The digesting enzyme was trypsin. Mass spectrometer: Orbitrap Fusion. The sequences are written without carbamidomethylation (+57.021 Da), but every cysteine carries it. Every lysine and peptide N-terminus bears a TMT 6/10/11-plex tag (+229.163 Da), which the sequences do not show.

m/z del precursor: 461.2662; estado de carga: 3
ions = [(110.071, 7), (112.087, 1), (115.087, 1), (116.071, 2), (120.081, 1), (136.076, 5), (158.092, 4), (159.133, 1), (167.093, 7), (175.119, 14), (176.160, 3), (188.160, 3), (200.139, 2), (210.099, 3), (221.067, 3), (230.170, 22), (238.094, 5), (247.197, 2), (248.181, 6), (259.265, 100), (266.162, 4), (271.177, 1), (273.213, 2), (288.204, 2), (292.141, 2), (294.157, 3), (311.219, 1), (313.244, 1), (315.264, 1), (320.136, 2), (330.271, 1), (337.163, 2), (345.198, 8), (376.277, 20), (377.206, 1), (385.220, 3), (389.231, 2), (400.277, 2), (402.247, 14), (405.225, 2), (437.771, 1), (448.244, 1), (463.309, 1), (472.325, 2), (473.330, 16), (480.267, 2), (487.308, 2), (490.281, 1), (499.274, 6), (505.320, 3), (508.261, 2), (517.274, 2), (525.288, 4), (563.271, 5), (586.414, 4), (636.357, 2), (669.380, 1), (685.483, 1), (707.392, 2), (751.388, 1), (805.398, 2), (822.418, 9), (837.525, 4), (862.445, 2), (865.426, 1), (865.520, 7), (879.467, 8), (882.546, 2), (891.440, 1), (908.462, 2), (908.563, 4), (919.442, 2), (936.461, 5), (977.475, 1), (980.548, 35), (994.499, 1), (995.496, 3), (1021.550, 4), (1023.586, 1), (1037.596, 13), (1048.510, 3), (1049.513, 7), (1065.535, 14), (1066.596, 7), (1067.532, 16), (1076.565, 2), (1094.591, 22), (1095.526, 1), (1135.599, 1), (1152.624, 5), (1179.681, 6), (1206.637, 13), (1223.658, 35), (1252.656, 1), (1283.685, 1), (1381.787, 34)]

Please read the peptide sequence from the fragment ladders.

Neutral mass 1380.777 Da (precursor m/z 461.2662, 3+).

y series | from C-terminus | start H2O + H+ (19.018):
y1 175.119: +156.101 = R
y2 288.204: +113.085 = L/I
y3 402.247: +114.043 = N
y4 517.274: +115.027 = D
y6 1037.596: +520.322 = a gap that could be K(+229.16) + Y
Intact peptide (MH+) less the final y ion: 344.19 = D with the terminal +229.16

Reading the b ions from the N-terminus, with a proton (1.007) as the start:
b1 345.198: +344.191 = D with the terminal +229.16
b2 508.261: +163.063 = Y
b3 865.520: +357.259 = K(+229.16)
b4 980.548: +115.028 = D
b5 1094.591: +114.043 = N
From: last b ion; to: whole peptide (MH+ - H2O); difference: 269.18 = a gap that could be L/I + R

The matching peptide is DYKDNLR; 1380.777 Da is its calculated mass. The ladders do not distinguish L from I.

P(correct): 0.99
Ions assigned: 175.12 -> y1 | 288.20 -> y2 | 402.25 -> y3 | 517.27 -> y4 | 437.77 -> y5²⁺ | 1037.60 -> y6 | 345.20 -> b1 | 508.26 -> b2 | 865.52 -> b3 | 980.55 -> b4 | 1094.59 -> b5 | 158.09 -> y1-NH3 | 271.18 -> y2-NH3 | 385.22 -> y3-NH3 | 480.27 -> a2 | 837.53 -> a3 | 1066.60 -> a5 | 1381.79 -> prec | 636.36 -> YKD internal | 112.09 -> immonium R-NH3 | 136.08 -> immonium Y | 230.17 -> whole tag